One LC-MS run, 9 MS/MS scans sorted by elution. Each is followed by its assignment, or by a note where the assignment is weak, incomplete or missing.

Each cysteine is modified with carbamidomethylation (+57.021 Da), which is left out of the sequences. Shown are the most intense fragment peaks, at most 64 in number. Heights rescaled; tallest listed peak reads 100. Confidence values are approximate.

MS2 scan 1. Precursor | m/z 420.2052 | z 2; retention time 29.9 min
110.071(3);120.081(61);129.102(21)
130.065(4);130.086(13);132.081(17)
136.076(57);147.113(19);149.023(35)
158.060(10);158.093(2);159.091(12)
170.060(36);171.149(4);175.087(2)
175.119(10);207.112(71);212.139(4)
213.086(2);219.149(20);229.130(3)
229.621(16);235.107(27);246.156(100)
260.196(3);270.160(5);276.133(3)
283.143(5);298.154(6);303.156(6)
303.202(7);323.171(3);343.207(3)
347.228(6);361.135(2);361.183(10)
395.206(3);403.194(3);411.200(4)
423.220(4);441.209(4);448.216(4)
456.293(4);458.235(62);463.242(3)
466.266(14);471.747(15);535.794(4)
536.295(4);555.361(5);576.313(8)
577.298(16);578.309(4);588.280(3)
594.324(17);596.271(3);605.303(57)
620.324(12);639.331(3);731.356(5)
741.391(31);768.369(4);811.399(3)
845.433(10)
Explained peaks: y2 at 246.156, a2 at 207.112, y4 at 458.235, immonium F at 120.081, y5 at 605.303, immonium Y at 136.076, b2 at 235.107, y4++ at 229.621, y3 at 361.183, y1 at 175.119, y5++ at 303.156, y4-NH3 at 441.209, y6 at 768.369, p-H2O++ at 411.200, y2-NH3 at 229.130, y5-NH3 at 588.280, internal PD at 213.086, y1-NH3 at 158.093
Best match: AYFPDAR
Reliability: 0.99
Runners-up: none found

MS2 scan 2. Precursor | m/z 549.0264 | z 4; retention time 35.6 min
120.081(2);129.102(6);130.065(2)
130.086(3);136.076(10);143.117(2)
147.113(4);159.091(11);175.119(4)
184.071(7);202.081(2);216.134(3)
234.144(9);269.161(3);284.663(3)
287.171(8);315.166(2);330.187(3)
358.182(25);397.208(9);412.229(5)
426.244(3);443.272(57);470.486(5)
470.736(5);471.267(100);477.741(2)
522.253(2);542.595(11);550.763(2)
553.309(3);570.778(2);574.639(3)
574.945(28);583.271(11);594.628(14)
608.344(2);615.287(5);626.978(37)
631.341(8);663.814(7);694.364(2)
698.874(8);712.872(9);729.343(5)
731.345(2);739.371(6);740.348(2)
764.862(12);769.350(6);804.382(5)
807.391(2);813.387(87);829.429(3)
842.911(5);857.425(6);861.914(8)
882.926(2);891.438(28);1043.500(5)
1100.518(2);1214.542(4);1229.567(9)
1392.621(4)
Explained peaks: b5 at 471.267, y15++ at 813.387, a5 at 443.272, y16+++ at 574.945, b4 at 358.182, y14++ at 764.862, y5 at 583.271, immonium W at 159.091, y15+++ at 542.595, immonium Y at 136.076, b15++ at 712.872, y2 at 234.144, y3 at 397.208, y16++ at 861.914, b14++ at 631.341, internal GSG-H2O at 184.071, y1-H2O at 129.102, y6 at 769.350, y13++ at 729.343, b9++ at 412.229, y15-H2O++ at 804.382, y1 at 147.113, y11 at 1214.542, y1-NH3 at 130.086, a4 at 330.187, y2-H2O at 216.134, b6++ at 284.663, internal GSGL at 315.166, internal GSG at 202.081
Best match: RGSGLPPASRPGAGYWGEYSK
Reliability: 0.99
Runners-up: none found

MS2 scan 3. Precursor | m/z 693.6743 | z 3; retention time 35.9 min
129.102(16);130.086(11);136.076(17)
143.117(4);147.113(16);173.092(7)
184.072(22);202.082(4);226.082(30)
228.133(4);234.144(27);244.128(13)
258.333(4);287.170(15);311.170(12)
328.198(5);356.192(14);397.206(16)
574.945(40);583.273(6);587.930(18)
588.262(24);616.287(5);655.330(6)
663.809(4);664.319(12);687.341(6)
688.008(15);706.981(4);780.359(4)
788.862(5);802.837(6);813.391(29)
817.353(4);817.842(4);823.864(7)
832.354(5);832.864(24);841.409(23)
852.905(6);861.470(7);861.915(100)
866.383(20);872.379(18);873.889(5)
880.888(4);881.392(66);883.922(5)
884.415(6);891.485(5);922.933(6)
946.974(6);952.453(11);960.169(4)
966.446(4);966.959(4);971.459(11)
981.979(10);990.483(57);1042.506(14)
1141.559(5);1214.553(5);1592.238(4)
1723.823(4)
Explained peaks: y16++ at 861.915, y19++ at 990.483, b3-H2O at 226.082, y15++ at 813.391, y2 at 234.144, immonium Y at 136.076, y1-H2O at 129.102, y1 at 147.113, y3 at 397.206, y1-NH3 at 130.086, y19-NH3++ at 981.979, y16-H2O++ at 852.905, y5 at 583.273, y18++ at 946.974, y11 at 1214.553, b19++ at 966.959
Best match: (ac)-GSGLPPASRPGAGYWGEYSK
Reliability: 0.90
Runners-up: none found

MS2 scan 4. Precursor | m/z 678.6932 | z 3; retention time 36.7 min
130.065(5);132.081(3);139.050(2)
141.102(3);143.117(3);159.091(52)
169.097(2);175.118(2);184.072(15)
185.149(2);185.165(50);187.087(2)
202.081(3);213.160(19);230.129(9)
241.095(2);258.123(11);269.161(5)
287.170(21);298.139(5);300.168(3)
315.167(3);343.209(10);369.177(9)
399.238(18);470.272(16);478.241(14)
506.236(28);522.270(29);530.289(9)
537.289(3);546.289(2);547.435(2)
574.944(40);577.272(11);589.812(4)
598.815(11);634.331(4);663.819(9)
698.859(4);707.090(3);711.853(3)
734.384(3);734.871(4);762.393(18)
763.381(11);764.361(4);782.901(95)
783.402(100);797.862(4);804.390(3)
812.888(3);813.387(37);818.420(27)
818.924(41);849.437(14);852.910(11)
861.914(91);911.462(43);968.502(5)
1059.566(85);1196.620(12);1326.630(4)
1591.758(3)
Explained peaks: y15++ isotope at 783.402, y15++ at 782.901, y10 at 1059.566, immonium W at 159.091, a2 at 185.165, y17++ at 911.462, y16++ isotope at 818.924, internal PAEAH at 506.236, y16++ at 818.420, b2 at 213.160, y7 at 762.393, b3 at 399.238, b4 at 470.272, y8 at 849.437, y11 at 1196.620, y11++ at 598.815, internal WA at 258.123, y3 at 343.209, y10++ at 530.289, internal APAE at 369.177, internal WA-CO at 230.129, internal PAE at 298.139, y13++ at 698.859, y12++ at 634.331, y11-H2O++ at 589.812, y14++ at 734.384, internal LW at 300.168, internal AP-CO at 141.102, y5 at 537.289, y1 at 175.118, internal AP at 169.097
Best match: VLWAPAEAHPLSPQGHPAR
Reliability: 0.99
Runners-up: none found

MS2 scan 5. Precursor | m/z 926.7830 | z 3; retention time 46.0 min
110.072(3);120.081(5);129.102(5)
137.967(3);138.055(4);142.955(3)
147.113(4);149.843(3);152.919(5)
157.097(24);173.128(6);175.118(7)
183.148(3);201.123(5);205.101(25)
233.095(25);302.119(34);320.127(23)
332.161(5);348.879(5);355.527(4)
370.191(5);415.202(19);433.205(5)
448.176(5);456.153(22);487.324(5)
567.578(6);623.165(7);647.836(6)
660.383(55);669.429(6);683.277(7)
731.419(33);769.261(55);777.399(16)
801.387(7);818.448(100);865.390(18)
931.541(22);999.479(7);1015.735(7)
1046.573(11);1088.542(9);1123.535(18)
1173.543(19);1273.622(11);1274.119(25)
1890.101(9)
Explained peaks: y7 at 818.448, y5 at 660.383, b3-H2O at 302.119, y6 at 731.419, b2 at 233.095, a2 at 205.101, b3 at 320.127, y8 at 931.541, b4-H2O at 415.202, y20++ at 1123.535, y1 at 175.118, internal SI-CO at 173.128, immonium F at 120.081, internal MSI at 332.161, b4 at 433.205, internal SI at 201.123, immonium H at 110.072
Best match: TMSIVSYNHLGNNDGENLSAPLQFR selected as M+1
Reliability: 0.80
Runners-up: TMSIVSYNHLGNNDGEN(deam)LSAPLQFR (confidence 0.05)

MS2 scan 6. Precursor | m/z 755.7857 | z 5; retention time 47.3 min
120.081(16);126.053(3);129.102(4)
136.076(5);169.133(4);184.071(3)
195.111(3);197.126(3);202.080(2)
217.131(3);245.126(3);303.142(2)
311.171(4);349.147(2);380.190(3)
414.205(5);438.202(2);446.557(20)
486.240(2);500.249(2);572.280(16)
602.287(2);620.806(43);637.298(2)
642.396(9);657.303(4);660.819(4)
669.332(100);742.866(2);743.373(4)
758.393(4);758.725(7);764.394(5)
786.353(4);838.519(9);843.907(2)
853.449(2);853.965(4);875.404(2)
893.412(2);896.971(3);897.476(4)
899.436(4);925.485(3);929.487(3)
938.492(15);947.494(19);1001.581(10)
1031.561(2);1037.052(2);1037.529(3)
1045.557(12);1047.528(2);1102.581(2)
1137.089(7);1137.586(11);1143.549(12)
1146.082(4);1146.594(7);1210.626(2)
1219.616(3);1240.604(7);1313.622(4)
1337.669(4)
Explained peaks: y12++ at 669.332, y11++ at 620.806, y12+++ at 446.557, b18++ at 947.494, immonium F at 120.081, y10++ at 572.280, b18-H2O++ at 938.492, b20++ at 1045.557, y10 at 1143.549, b22-NH3++ at 1137.586, b9 at 1001.581, b6 at 642.396, b8 at 838.519, b22-H2O++ at 1137.089, y11 at 1240.604, b22++ isotope at 1146.594, immonium Y at 136.076, b22+++ at 764.394, y11+++ at 414.205, y6 at 657.303, internal PVN at 311.171, b22++ at 1146.082, y8 at 899.436, b17++ isotope at 897.476, internal PV-CO at 169.133, y12 at 1337.669, y12-NH3++ at 660.819, y7 at 786.353, internal NS-H2O at 184.071, b23++ at 1219.616, internal PV at 197.126, y2-NH3 at 245.126, internal PP at 195.111, b17++ at 896.971, internal NS at 202.080, b16++ at 853.449, b21++ at 1102.581, y4 at 486.240, b23-H2O++ at 1210.626, y13++ at 742.866, b20-NH3++ at 1037.052
Best match: KFLGPVPVYPAVGNHESTPVNSFPPPFIEGNHSSR
Reliability: 0.90
Runners-up: none found

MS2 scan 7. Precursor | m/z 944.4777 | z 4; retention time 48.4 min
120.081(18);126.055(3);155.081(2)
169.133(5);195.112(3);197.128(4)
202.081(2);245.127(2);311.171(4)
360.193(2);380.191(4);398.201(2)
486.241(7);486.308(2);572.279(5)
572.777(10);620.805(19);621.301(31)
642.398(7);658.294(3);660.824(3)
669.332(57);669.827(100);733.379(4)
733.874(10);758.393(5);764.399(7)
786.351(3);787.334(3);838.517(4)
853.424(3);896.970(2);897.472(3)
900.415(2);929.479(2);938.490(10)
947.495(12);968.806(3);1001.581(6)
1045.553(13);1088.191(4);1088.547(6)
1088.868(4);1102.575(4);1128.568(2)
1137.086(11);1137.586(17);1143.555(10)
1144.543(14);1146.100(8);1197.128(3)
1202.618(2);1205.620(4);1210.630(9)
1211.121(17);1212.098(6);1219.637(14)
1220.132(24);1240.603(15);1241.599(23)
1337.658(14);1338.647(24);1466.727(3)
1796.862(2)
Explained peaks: y12++ at 669.332, b23++ isotope at 1220.132, y11 isotope at 1241.599, y11++ at 620.805, immonium F at 120.081, b22-NH3++ at 1137.586, b23-NH3++ at 1211.121, y11 at 1240.603, y12 at 1337.658, b23++ at 1219.637, b20++ at 1045.553, b18++ at 947.495, b22-H2O++ at 1137.086, y10 at 1143.555, b18-H2O++ at 938.490, b23-H2O++ at 1210.630, b22++ at 1146.100, b6 at 642.398, b22+++ at 764.399, y4 at 486.241, b9 at 1001.581, internal PV-CO at 169.133, y10++ at 572.279, b8 at 838.517, internal PVN at 311.171, internal PV at 197.128, b21++ at 1102.575, y12-NH3++ at 660.824, y13-H2O at 1466.727, y7 at 786.351, b17++ isotope at 897.472, internal PP at 195.112, internal GP at 155.081, internal PVY at 360.193, y2-NH3 at 245.127, b17++ at 896.970, internal PVNS at 398.201, internal NS at 202.081
Best match: KFLGPVPVYPAVGNHESTPVNSFPPPFIEGNHSSR
Reliability: 0.90
Runners-up: none found

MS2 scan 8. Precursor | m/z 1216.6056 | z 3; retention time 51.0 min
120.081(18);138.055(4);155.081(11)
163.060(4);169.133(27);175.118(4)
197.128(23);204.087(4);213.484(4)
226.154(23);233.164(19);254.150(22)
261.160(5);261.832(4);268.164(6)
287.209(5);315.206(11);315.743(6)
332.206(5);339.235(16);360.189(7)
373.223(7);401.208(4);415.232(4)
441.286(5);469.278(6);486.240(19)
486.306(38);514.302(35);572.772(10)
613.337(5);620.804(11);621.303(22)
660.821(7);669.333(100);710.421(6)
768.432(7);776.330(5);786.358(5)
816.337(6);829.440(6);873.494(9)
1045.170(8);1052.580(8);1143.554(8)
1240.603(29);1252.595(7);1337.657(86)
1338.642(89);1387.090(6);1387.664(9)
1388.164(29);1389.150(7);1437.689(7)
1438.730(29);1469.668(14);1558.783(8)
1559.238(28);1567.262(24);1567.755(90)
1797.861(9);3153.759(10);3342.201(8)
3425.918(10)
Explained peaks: y12++ at 669.333, y29++ at 1567.755, y12 at 1337.657, a5 at 486.306, b5 at 514.302, y11 at 1240.603, y26++ at 1388.164, y29-NH3++ at 1559.238, internal PV-CO at 169.133, internal PV at 197.128, internal GPV at 254.150, y4 at 486.240, a2 at 233.164, immonium F at 120.081, y27++ at 1469.668, internal GP at 155.081, y11++ at 620.804, b8 at 873.494, y10 at 1143.554, internal PVY at 360.189, y12-NH3++ at 660.821, b7 at 710.421, internal LGP at 268.164, y7 at 786.358, b2 at 261.160, b4 at 415.232, y1 at 175.118
Best match: FLGPVPVYPAVGN(deam)HESTPVNSFPPPFIEGNHSSR
Reliability: 0.40
Runners-up: FLGPVPVYPAVGNHESTPVN(deam)SFPPPFIEGNHSSR (confidence 0.30); FLGPVPVYPAVGNHESTPVNSFPPPFIEGNHSSR selected as M+1 (confidence 0.15)

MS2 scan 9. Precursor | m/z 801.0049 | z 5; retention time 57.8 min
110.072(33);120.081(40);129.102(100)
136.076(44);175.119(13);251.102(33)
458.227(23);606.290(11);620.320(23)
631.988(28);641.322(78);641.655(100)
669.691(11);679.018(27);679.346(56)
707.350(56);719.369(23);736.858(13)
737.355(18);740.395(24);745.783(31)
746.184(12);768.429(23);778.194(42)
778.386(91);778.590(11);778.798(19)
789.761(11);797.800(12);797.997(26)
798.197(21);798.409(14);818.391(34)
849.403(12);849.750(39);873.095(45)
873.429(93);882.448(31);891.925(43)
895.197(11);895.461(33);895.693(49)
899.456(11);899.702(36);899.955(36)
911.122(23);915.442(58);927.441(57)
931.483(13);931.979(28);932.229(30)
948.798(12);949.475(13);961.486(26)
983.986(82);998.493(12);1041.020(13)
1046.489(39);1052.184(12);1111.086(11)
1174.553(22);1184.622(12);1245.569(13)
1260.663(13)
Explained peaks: b17+++ isotope at 641.655, y25+++ isotope at 873.429, y8 at 778.386, y18++ at 983.986, b17+++ at 641.322, y9 at 915.442, y17++ at 927.441, b18+++ isotope at 679.346, y7 at 707.350, y25+++ at 873.095, immonium Y at 136.076, y16++ at 891.925, immonium F at 120.081, y10 at 1046.489, y15++ at 818.391, immonium H at 110.072, a2 at 251.102, b18+++ at 679.018, b17++ at 961.486, b20+++ at 740.395, b6 at 719.369, y6 at 620.320, y9++ at 458.227, y11 at 1174.553, y14++ isotope at 737.355, y12 at 1245.569, y1 at 175.119, y14++ at 736.858, y29+++ at 1052.184, y27+++ at 948.798, b5 at 606.290
Best match: DYKQALKYFNLASQGGHILAFYNLAQMHASGTGVMR
Reliability: 0.99
Runners-up: none found

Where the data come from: The biological source of the sample is Homo sapiens. Digest: trypsin. Fragmentation: HCD.